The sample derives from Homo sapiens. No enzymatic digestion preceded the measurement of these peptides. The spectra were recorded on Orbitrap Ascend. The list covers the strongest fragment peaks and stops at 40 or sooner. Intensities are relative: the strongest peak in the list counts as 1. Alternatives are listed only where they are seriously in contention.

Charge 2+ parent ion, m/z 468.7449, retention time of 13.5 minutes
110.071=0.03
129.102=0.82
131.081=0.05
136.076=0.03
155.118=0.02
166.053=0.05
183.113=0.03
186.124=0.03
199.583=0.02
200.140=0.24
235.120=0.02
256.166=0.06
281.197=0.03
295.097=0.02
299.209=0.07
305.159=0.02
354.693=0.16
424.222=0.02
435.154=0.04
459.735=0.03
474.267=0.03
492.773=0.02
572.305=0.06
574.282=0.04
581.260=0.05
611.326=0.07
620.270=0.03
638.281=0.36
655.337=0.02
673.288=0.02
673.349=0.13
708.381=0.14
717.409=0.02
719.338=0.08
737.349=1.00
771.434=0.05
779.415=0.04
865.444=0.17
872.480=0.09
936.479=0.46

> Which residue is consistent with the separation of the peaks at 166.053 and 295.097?
It works out to 129.044, which fits glutamate (E) (residue mass 129.043).

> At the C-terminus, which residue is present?
Methionine (M).

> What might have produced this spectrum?
#1 AKVGKGTEM(+15.99) - 99%

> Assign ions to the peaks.
166.053: y1, 183.113: b2-NH3, 186.124: int. GK, 200.140: b2, 281.197: b3-H2O, 295.097: y2, 299.209: b3, 424.222: y8-H2O^2+, 435.154: y4-H2O, 459.735: prec-H2O^2+, 574.282: y6-CH4SO, 581.260: y5, 620.270: y6-H2O, 638.281: y6, 673.349: y7-CH4SO, 719.338: y7-H2O, 737.349: y7, 771.434: b8, 865.444: y8, 936.479: prec

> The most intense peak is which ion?
mz=737.349; ion=y7; description=the last 7 residues (VGKGTEM), charge 1+

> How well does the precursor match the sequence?
Theory gives m/z 468.7446; the error is then +0.7 ppm.